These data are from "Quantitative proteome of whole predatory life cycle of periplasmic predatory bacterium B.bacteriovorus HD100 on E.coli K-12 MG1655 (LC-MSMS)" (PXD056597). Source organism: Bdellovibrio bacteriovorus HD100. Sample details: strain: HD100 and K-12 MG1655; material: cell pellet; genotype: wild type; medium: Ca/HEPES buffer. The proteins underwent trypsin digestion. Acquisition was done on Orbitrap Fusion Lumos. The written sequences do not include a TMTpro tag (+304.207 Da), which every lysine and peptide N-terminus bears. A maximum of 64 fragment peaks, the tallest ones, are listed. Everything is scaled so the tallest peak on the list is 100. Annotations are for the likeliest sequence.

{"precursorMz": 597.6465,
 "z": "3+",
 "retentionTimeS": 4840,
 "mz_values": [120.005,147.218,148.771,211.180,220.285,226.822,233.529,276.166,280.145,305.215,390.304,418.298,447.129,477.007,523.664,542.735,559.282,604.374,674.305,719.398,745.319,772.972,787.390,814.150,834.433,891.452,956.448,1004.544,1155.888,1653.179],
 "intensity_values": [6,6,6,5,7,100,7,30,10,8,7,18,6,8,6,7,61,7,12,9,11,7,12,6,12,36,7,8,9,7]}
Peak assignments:
276.166	y2 +TR
559.282	y5 +PAD
280.145	y5++
674.305	y6 +D
787.390	y7 +I
418.298	b1 +L
604.374	b2 +W
719.398	b3 +D
834.433	b4 +D
891.452	b5 +G
1004.544	b6 +I
390.304	a1
305.215	whole tag
Best match: LWDDGIIDPADTR
Confidence: toss-up
Alternative assignments: IWDDGIIDPADTR, toss-up
These differ only by I and L, which have the same mass.
Neutral mass: 1789.918 Da